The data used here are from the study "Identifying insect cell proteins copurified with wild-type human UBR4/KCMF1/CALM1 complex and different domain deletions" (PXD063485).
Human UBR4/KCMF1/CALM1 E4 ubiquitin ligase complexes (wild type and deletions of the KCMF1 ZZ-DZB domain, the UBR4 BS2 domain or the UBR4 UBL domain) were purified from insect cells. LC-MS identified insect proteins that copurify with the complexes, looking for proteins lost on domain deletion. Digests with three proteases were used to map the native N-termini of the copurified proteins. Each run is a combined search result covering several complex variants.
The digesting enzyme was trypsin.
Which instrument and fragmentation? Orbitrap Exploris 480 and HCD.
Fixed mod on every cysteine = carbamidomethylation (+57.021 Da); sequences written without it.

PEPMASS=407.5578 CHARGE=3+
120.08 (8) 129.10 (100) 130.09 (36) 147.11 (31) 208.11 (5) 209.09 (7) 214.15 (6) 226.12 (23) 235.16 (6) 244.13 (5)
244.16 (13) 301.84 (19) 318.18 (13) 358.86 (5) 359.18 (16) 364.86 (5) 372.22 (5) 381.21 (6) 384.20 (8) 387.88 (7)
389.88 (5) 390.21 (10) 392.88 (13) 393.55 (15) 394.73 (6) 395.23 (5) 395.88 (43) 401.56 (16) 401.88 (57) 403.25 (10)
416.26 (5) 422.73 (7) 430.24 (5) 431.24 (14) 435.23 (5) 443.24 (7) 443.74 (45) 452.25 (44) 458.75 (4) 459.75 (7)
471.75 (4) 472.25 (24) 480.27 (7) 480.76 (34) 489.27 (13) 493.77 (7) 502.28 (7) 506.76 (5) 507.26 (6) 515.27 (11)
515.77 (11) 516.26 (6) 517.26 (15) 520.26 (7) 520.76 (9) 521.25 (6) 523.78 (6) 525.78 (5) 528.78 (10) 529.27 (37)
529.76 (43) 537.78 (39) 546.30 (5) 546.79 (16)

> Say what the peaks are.
y1 147.11, y3 318.18, b3++ 235.16, b6++ 394.73, b7++ 452.25, b8++ 480.76, b9++ 537.78, y1-H2O 129.10, y1-NH3 130.09, y2-NH3 244.13, y9-H2O++ 523.78, b7-H2O++ 443.24, b7-NH3++ 443.74, b8-H2O++ 471.75, b8-NH3++ 472.25, b9-H2O++ 528.78, b9-NH3++ 529.27, parent-H2O+++ 401.56, parent-NH3+++ 401.88, imm F 120.08

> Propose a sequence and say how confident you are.
1. RRRTAFDGNK, probability 0.99

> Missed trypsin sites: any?
3, located after R1, R2 and R3.